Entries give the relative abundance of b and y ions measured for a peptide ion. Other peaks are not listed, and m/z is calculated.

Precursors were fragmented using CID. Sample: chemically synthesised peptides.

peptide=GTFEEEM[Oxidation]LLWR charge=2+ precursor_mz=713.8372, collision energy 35
1) 306.1448 : 10 = b3
2) 361.1983 : 1000 = y2
3) 435.1874 : 40 = b4
4) 474.2823 : 280 = y3
5) 496.7471 : 20 = y7^2
6) 561.2684 : 30 = y8^2
7) 564.2300 : 60 = b5
8) 587.3664 : 110 = y4
9) 634.8026 : 270 = y9^2
10) 685.3265 : 260 = y10^2
11) 693.2726 : 100 = b6
12) 734.4018 : 90 = y5
13) 840.3080 : 70 = b7
14) 863.4444 : 150 = y6
15) 953.3921 : 190 = b8
16) 992.4870 : 160 = y7
17) 1066.4762 : 650 = b9
18) 1121.5295 : 80 = y8
19) 1252.5554 : 250 = b10
20) 1268.5980 : 20 = y9

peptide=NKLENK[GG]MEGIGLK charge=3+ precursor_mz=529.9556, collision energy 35
1) 215.6548 : 20 = y4^2
2) 243.1452 : 160 = b2
3) 244.1656 : 30 = y5^2
4) 260.1969 : 20 = y2
5) 300.1610 : 20 = b5^2
6) 317.2183 : 170 = y3
7) 356.2292 : 120 = b3
8) 374.2071 : 110 = y7^2
9) 421.2299 : 180 = b6^2
10) 430.3024 : 60 = y4
11) 485.2718 : 260 = b4
12) 486.7502 : 410 = b7^2
13) 487.3239 : 620 = y5
14) 495.2761 : 400 = y8^2
15) 551.2715 : 120 = b8^2
16) 552.2975 : 320 = y9^2
17) 579.7822 : 30 = b9^2
18) 599.3148 : 230 = b5
19) 616.3665 : 1000 = y6
20) 636.3243 : 100 = b10^2
21) 664.8350 : 180 = b11^2
22) 673.3608 : 530 = y11^2
23) 721.3770 : 120 = b12^2
24) 737.4083 : 270 = y12^2
25) 747.4069 : 500 = y7
26) 841.4526 : 40 = b6

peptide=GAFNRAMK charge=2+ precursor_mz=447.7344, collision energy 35
1) 129.0659 : 50 = b2
2) 147.1128 : 170 = y1
3) 276.1343 : 20 = b3
4) 278.1533 : 100 = y2
5) 309.1613 : 30 = b6^2
6) 310.1709 : 20 = y5^2
7) 349.1904 : 70 = y3
8) 374.6816 : 120 = b7^2
9) 383.7051 : 860 = y6^2
10) 390.1772 : 10 = b4
11) 419.2236 : 210 = y7^2
12) 505.2915 : 70 = y4
13) 546.2783 : 130 = b5
14) 617.3154 : 270 = b6
15) 619.3344 : 250 = y5
16) 748.3559 : 1000 = b7
17) 766.4028 : 350 = y6

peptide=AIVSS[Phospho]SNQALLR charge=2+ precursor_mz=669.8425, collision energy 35
1) 284.1969 : 130 = b3
2) 288.2030 : 250 = y2
3) 357.7165 : 550 = y6^2
4) 371.2289 : 60 = b4
5) 401.2871 : 220 = y3
6) 472.3242 : 280 = y4
7) 484.7317 : 50 = y8^2
8) 528.2477 : 90 = y9^2
9) 538.2272 : 60 = b5
10) 577.7819 : 1000 = y10^2
11) 600.3828 : 160 = y5
12) 625.2593 : 110 = b6
13) 634.3239 : 110 = y11^2
14) 714.4257 : 150 = y6
15) 739.3022 : 50 = b7
16) 801.4577 : 80 = y7
17) 867.3608 : 100 = b8
18) 938.3979 : 80 = b9
19) 968.4561 : 160 = y8
20) 1051.4819 : 120 = b10
21) 1055.4882 : 420 = y9
22) 1154.5565 : 110 = y10
23) 1164.5660 : 80 = b11

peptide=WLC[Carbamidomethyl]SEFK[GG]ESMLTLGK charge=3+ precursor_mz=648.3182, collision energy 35
1) 204.1343 : 30 = y2
2) 300.1707 : 120 = b2
3) 317.2183 : 70 = y3
4) 331.6989 : 20 = y6^2
5) 375.2149 : 20 = y7^2
6) 418.2660 : 140 = y4
7) 439.7362 : 10 = y8^2
8) 460.2013 : 80 = b3
9) 531.3501 : 220 = y5
10) 533.2448 : 60 = b7^2
11) 547.2333 : 20 = b4
12) 560.8052 : 200 = y9^2
13) 597.7661 : 40 = b8^2
14) 634.3394 : 210 = y10^2
15) 662.3906 : 150 = y6
16) 676.2759 : 60 = b5
17) 698.8607 : 50 = y11^2
18) 706.8023 : 30 = b10^2
19) 742.3767 : 240 = y12^2
20) 749.4226 : 330 = y7
21) 763.3444 : 50 = b11^2
22) 813.8682 : 180 = b12^2
23) 822.3920 : 710 = y13^2
24) 823.3444 : 1000 = b6
25) 870.4102 : 30 = b13^2
26) 878.4652 : 380 = y8
27) 898.9210 : 20 = b14^2
28) 1065.4822 : 20 = b7
29) 1194.5248 : 10 = b8

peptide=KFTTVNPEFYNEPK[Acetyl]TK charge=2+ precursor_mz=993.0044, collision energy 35
1) 377.2183 : 10 = b3
2) 418.2660 : 10 = y3
3) 515.3188 : 420 = y4
4) 532.7742 : 10 = b9^2
5) 577.3344 : 130 = b5
6) 644.3614 : 40 = y5
7) 647.8193 : 10 = y10^2
8) 691.3774 : 180 = b6
9) 704.8408 : 10 = y11^2
10) 758.4043 : 110 = y6
11) 788.4301 : 30 = b7
12) 804.8989 : 30 = y13^2
13) 855.4227 : 20 = y14^2
14) 917.4727 : 90 = b8
15) 919.9516 : 40 = b15^2
16) 921.4677 : 220 = y7
17) 928.9569 : 140 = y15^2
18) 1064.5411 : 110 = b9
19) 1068.5360 : 140 = y8
20) 1197.5786 : 60 = y9
21) 1227.6045 : 60 = b10
22) 1294.6313 : 1000 = y10
23) 1341.6473 : 50 = b11
24) 1408.6743 : 580 = y11
25) 1470.6899 : 290 = b12
26) 1507.7427 : 80 = y12
27) 1608.7904 : 70 = y13
28) 1709.8381 : 70 = y14
29) 1737.8483 : 20 = b14

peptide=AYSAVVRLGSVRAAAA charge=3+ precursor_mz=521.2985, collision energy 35
1) 235.1077 : 100 = b2
2) 322.1397 : 40 = b3
3) 323.1876 : 10 = y7^2
4) 374.2110 : 20 = b7^2
5) 393.1768 : 20 = b4
6) 408.2403 : 20 = y9^2
7) 459.2674 : 80 = y5
8) 486.2909 : 60 = y10^2
9) 492.2453 : 100 = b5
10) 502.7798 : 140 = b10^2
11) 535.8251 : 220 = y11^2
12) 552.3140 : 40 = b11^2
13) 558.3358 : 20 = y6
14) 585.3593 : 170 = y12^2
15) 591.3137 : 10 = b6
16) 620.8779 : 140 = y13^2
17) 630.3646 : 20 = b12^2
18) 645.3679 : 50 = y7
19) 664.3939 : 1000 = y14^2
20) 665.8831 : 120 = b13^2
21) 701.4017 : 160 = b14^2
22) 702.3893 : 60 = y8
23) 736.9202 : 160 = b15^2
24) 745.9255 : 20 = y15^2
25) 815.4734 : 30 = y9

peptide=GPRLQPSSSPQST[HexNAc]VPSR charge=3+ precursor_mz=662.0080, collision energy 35
1) 359.2037 : 80 = y3
2) 368.7086 : 40 = b7^2
3) 412.2247 : 20 = b8^2
4) 424.2667 : 40 = b4
5) 425.2193 : 10 = y6^2
6) 455.7407 : 200 = b9^2
7) 458.2722 : 140 = y4
8) 504.2671 : 50 = b10^2
9) 537.7749 : 1000 = y8^2
10) 552.3253 : 220 = b5
11) 568.2964 : 310 = b11^2
12) 581.2910 : 380 = y9^2
13) 611.8124 : 310 = b12^2
14) 624.8069 : 50 = y10^2
15) 649.3780 : 10 = b6
16) 716.8494 : 320 = y12^2
17) 736.4100 : 60 = b7
18) 762.3992 : 160 = y5
19) 763.8759 : 60 = b13^2
20) 813.4101 : 30 = b14^2
21) 823.4421 : 70 = b8
22) 837.4207 : 20 = y14^2
23) 849.4312 : 170 = y6
24) 905.4525 : 20 = b16^2
25) 910.4741 : 470 = b9
26) 977.4898 : 40 = y7
27) 1074.5426 : 80 = y8
28) 1135.5854 : 30 = b11
29) 1161.5746 : 20 = y9

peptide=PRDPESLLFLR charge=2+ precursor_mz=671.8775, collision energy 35
1) 254.1611 : 130 = b2
2) 288.2030 : 10 = y2
3) 298.1454 : 10 = b5^2
4) 369.1881 : 360 = b3
5) 398.2034 : 10 = b7^2
6) 435.2714 : 40 = y3
7) 454.7455 : 20 = b8^2
8) 528.2797 : 20 = b9^2
9) 548.3555 : 30 = y4
10) 595.2834 : 120 = b5
11) 623.3511 : 50 = y10^2
12) 661.4396 : 20 = y5
13) 748.4716 : 190 = y6
14) 795.3995 : 60 = b7
15) 877.5142 : 20 = y7
16) 908.4836 : 130 = b8
17) 974.5670 : 1000 = y8
18) 1055.5520 : 110 = b9
19) 1089.5939 : 260 = y9
20) 1168.6361 : 120 = b10